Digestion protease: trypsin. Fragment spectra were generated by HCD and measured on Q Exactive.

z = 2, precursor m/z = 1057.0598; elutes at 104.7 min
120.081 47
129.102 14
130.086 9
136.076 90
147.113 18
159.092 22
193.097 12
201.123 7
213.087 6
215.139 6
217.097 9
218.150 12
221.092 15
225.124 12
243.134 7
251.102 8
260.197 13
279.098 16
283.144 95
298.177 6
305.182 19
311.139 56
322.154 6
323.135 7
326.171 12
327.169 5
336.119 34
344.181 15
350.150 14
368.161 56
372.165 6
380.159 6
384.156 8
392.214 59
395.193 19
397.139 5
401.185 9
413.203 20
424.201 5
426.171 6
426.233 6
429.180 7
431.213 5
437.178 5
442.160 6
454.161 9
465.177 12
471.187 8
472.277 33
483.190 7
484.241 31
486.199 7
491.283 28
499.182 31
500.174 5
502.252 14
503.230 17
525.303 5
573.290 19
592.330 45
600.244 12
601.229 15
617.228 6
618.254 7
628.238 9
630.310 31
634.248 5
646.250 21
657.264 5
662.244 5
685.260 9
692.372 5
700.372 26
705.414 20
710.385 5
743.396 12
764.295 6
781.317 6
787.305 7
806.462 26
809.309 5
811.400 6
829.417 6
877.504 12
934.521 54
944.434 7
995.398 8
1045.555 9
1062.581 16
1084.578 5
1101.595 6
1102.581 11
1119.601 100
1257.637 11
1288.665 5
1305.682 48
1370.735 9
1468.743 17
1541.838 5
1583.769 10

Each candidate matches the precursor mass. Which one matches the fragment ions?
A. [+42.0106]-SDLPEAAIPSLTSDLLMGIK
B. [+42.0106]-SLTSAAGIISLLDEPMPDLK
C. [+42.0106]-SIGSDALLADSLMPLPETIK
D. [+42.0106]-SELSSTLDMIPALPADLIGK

[+42.0106]-SLTSAAGIISLLDEPMPDLK, candidate B. Ion types: b and y; matched: 2 for A, 15 for B, 4 for C and 1 for D.

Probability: 0.99
Peak assignments:
472.277 y4+
630.310 b7+
484.241 b5-H2O+
700.372 y6+
413.203 b4-H2O+
573.290 b6+
147.113 y1+
344.181 b3+
129.102 y1-H2O+
502.252 b5+
260.197 y2+
743.396 b8+
326.171 b3-H2O+
225.124 b2-H2O+
1257.637 y11+
1370.735 y12+
130.086 y1-NH3+
944.434 y8+
243.134 b2+
811.400 y7-H2O+
829.417 y7+
215.139 a2+
431.213 b4+